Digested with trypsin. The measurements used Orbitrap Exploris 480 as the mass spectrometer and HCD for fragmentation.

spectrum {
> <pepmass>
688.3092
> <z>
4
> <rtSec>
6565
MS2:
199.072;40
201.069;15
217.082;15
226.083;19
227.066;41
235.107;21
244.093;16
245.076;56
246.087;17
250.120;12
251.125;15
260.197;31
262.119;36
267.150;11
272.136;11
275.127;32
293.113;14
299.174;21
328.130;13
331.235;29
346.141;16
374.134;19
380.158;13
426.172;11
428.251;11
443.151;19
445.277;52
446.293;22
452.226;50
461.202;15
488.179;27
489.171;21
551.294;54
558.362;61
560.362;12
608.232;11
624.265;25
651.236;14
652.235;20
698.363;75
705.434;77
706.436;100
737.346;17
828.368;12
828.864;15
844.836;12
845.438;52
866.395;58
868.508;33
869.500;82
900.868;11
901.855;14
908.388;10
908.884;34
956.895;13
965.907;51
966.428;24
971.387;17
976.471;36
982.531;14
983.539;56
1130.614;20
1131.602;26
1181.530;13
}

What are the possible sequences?
HHWYLEPSMYESDVMFFVYNR [99%]

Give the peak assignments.
y3 at 452.226 | y4 at 551.294 | y5 at 698.363 | y6 at 845.438 | y7 at 976.471 | b2 at 275.127 | b3 at 461.202 | b4 at 624.265 | b5 at 737.346 | b6 at 866.395 | b9 at 1181.530 | y2-17 at 272.136 | internal-DVM at 346.141

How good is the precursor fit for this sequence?
m/z calculated: 688.3096. Resulting error: -0.6 ppm.

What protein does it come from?
Low molecular mass lipoprotein PBMHP-6 (P09334), residues 195 to 215; it is shared, with other genes numbering 1.

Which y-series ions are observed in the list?
y3, y4, y5, y6 and y7.